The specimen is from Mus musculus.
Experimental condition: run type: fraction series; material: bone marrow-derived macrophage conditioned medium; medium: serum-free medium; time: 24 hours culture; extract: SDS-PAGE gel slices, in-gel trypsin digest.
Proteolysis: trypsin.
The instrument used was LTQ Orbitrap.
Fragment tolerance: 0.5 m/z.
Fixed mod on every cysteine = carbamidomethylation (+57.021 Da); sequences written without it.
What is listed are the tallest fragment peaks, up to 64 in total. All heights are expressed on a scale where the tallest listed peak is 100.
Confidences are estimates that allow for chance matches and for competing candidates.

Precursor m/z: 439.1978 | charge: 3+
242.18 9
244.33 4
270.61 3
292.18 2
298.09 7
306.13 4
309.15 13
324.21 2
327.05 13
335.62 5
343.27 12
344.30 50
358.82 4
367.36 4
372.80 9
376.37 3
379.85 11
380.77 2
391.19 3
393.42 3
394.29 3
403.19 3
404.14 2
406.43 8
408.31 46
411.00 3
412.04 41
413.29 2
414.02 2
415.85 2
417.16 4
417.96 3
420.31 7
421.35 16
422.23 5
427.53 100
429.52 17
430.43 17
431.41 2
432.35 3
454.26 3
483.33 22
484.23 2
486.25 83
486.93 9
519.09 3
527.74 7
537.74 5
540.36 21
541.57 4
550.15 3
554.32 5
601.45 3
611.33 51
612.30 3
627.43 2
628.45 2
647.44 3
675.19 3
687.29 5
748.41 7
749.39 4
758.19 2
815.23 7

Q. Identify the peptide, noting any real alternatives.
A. ESQRGM[Oxidation]GYM[Oxidation]PK
Conf.: firm, 99%
Other possibilities: none in contention

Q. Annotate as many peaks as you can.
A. y8^2 (486.25); y5 (611.33); b6-18^2 (344.30); y7^2 (408.31); b4-18 (483.33); b3-18 (327.05); y6^2 (379.85); b7-18^2 (372.80); y4 (554.32); y5 13C (612.30); y3 (391.19)

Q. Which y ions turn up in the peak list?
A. y3, y4, y5, y6, y7 and y8.

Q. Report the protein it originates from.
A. Coronin-1A (Coro1a, O89053), residues 314 to 324.